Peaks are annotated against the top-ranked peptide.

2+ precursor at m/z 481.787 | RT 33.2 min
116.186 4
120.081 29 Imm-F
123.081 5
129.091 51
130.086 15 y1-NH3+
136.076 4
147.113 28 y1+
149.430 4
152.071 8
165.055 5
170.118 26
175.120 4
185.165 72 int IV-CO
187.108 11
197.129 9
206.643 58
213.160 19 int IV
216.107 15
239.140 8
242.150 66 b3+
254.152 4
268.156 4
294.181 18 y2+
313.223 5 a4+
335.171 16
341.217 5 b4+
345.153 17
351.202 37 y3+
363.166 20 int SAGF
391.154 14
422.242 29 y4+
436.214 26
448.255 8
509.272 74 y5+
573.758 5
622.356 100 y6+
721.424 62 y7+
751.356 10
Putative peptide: GAIVISAGFK
Est. probability: 0.99
PTMs: none
Formula: C45H75N11O12
Explained intensity: 65%
Protein match: acetate--CoA ligase (ADP-forming) (PFDSM3638_01105, A0A5C0XNE9)
Protein's organism: Pyrococcus furiosus

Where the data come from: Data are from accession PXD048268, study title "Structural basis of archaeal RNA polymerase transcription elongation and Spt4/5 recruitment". Species: Pyrococcus furiosus. Sample details: strain: HisOnly; material: His-tag affinity eluate from cell lysate; genotype: plasmid expressing 6xHis-tag only; treatment: pulldown bait: His-tag only (control); time: 12 hours growth; medium: half-strength SME with yeast extract, peptone, pyruvate; setting: 95 °C, anaerobic. Proteins were proteolysed with trypsin. These spectra were measured on Q Exactive HF.